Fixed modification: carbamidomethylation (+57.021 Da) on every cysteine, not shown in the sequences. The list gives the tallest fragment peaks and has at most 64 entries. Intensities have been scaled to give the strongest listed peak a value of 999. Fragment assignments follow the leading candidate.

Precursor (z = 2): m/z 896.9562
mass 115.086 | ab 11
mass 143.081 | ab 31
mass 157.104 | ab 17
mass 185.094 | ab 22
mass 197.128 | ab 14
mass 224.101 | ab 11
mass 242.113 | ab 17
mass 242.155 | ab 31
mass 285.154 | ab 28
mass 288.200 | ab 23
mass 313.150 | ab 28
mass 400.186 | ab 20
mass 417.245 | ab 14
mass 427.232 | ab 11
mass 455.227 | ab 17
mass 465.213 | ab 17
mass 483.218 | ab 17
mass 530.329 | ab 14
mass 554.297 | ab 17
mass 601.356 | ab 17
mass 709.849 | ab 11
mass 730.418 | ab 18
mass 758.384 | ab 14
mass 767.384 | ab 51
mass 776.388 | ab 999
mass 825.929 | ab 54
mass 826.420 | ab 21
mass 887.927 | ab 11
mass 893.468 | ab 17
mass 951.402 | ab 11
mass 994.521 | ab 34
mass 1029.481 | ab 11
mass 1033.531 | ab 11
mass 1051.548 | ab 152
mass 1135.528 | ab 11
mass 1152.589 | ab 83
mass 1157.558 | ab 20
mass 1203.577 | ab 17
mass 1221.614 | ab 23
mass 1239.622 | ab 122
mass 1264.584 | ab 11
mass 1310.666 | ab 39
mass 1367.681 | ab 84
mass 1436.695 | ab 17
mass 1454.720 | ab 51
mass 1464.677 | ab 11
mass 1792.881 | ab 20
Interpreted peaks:
* 288.20 = y2+
* 417.25 = y3+
* 530.33 = y4+
* 601.36 = y5+
* 730.42 = y6+
* 893.47 = y7+
* 994.52 = y8+
* 1051.55 = y9+
* 1152.59 = y10+
* 1239.62 = y11+
* 1310.67 = y12+
* 1367.68 = y13+
* 1454.72 = y14+
* 776.39 = y15++
* 825.93 = y16++
* 143.08 = b2+
* 242.16 = b3+
* 554.30 = b7+
* 1033.53 = y9-H2O+
* 1221.61 = y11-H2O+
* 1436.70 = y14-H2O+
* 767.38 = y15-H2O++
* 115.09 = a2+
* 197.13 = int. VP
* 224.10 = int. PSG-H2O
* 242.11 = int. PSG
* 313.15 = int. PSGA
Best hit: AAVPSGASTGTYEALELR
Certainty: near certain, 99%
Mass error: -1.4 ppm
Share of listed intensity explained: 86%
Bond coverage: 15 of 17
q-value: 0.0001
From protein: phosphopyruvate hydratase (CEY00_Acc24941, A0A2R6PX58)

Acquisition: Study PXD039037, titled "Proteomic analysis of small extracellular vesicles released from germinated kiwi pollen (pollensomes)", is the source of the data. Material from Actinidia chinensis was analysed. Sample conditions: material: extracellular vesicles from pollen; treatment: germinated pollen; medium: germination medium (10% sucrose, boric acid, calcium nitrate). Cleaved with trypsin. The mass spectrometer used for acquisition was TripleTOF 6600.